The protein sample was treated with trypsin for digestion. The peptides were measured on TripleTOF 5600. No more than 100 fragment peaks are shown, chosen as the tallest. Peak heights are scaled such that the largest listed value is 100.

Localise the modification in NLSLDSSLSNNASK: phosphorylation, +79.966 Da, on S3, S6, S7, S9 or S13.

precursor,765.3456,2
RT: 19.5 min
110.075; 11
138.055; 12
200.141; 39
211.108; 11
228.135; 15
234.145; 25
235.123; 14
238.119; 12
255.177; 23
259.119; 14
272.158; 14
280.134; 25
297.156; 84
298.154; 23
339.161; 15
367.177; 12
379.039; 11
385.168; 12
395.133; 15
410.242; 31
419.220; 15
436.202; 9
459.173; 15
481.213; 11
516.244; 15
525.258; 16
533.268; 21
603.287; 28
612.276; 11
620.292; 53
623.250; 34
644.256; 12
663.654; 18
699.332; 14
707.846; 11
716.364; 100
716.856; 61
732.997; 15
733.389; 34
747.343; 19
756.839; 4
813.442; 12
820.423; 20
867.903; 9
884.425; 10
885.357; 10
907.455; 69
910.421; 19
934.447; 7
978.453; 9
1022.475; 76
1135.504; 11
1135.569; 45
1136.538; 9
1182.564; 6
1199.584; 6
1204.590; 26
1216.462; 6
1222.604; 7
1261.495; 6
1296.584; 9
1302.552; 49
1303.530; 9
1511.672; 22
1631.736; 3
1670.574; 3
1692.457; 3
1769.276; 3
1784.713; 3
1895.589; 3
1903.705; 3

Placement on S3 fits y9 at 907.455, y10 at 1022.475 and y11 at 1135.569; placement on S6 does not. S3 accounts for y9 at 907.455, y10 at 1022.475 and y11 at 1135.569, which S7 cannot do. Take y6 at 620.292, y9 at 907.455 and y10 at 1022.475: this evidence fits S3 and not S9. The peptide is NLS(ph)LDSSLSNNASK, with the modification on S3.

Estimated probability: 99%
Explained peaks: a2 (200.141), b2-NH3 (211.108), b2 (228.135), y2 (234.145), b3-H3PO4 (297.156), b3 (395.133), b4-H3PO4 (410.242), y4 (419.220), y5-NH3 (516.244), b5-H3PO4 (525.258), y5 (533.268), y6 (620.292), b5 (623.250), b7-H3PO4 (699.332), precursor-H3PO4(2+) (716.364), y7 (733.389), precursor-NH3(2+) (756.839), y8 (820.423), y9 (907.455), y10 (1022.475), y11 (1135.569), y12-H3PO4 (1204.590), y12 (1302.552)